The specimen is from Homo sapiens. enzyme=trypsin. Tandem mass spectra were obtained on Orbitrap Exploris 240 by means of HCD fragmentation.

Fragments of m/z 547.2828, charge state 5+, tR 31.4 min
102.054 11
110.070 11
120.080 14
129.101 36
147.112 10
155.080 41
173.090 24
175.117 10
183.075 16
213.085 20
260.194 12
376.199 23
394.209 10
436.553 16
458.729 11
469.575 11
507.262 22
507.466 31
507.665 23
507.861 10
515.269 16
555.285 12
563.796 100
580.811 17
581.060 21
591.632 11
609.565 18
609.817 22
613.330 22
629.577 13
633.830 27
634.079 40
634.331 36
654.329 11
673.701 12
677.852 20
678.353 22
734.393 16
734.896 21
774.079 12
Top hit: EAPDTAEKAKSHLEVPLEENVNRR 90%
Formula: C115H190N36O41 | Theoretical neutral mass: 2731.3889 Da | Intensity explained: 55% | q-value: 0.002 | Source protein: Coiled-coil domain-containing protein 124 (CCDC124, Q96CT7) | Protein's organism: Homo sapiens | Precursor neutral mass: 2731.378 Da
Fragment matches:
102.054 11 a1
110.070 11 imm H
120.080 14 n/a
129.101 36 n/a
147.112 10 n/a
155.080 41 n/a
173.090 24 a2
175.117 10 y1
183.075 16 b2-H2O
213.085 20 n/a
260.194 12 n/a
376.199 23 y9^3
394.209 10 y6^2
436.553 16 n/a
458.729 11 y7^2
469.575 11 n/a
507.262 22 y22^5
507.466 31 y22^5 13C
507.665 23 y22^5 13C2
507.861 10 y22^5 13C3
515.269 16 y8^2
555.285 12 y9-NH3^2
563.796 100 y9^2
580.811 17 n/a
581.060 21 n/a
591.632 11 n/a
609.565 18 n/a
609.817 22 n/a
613.330 22 y10^2
629.577 13 n/a
633.830 27 n/a
634.079 40 n/a
634.331 36 n/a
654.329 11 n/a
673.701 12 y17^3
677.852 20 y11^2
678.353 22 y11^2 13C
734.393 16 y12^2
734.896 21 y12^2 13C
774.079 12 y20^3